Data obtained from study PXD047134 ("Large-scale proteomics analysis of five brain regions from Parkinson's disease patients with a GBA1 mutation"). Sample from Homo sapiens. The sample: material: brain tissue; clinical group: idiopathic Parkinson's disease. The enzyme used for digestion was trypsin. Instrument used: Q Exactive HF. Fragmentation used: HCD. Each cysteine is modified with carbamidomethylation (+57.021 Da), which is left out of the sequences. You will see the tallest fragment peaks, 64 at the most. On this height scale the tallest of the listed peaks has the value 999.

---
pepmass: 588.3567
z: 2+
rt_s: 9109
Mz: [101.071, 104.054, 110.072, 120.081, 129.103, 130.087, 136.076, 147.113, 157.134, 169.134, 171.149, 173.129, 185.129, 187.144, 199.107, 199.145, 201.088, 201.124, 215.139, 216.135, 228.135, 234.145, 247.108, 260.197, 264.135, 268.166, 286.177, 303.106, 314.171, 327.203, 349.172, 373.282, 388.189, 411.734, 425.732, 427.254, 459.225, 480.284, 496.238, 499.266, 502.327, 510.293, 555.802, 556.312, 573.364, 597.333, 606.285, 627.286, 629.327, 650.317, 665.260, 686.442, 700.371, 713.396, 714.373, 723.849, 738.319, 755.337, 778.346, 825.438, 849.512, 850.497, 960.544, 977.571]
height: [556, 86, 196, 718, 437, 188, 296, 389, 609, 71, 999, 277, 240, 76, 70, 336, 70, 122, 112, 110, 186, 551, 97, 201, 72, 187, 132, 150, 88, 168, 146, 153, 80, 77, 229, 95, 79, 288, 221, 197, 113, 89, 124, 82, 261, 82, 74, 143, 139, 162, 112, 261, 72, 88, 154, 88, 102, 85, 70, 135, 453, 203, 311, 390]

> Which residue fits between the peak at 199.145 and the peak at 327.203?
Spacing 128.058 -> glutamine (Q), residue mass 128.059.

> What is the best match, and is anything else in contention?
VVQYLAELLK 0.99

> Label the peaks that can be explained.
147.113 is y1, 260.197 is y2, 373.282 is y3, 502.327 is y4, 573.364 is y5, 686.442 is y6, 849.512 is y7, 977.571 is y8, 199.145 is b2, 327.203 is b3, 129.103 is y1-H2O, 130.087 is y1-NH3, 960.544 is y8-NH3, 480.284 is y8-H2O^2, 171.149 is a2, 314.171 is int(LAE), 427.254 is int(LAEL), 101.071 is imm. Q, 136.076 is imm. Y

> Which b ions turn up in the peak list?
b2 and b3.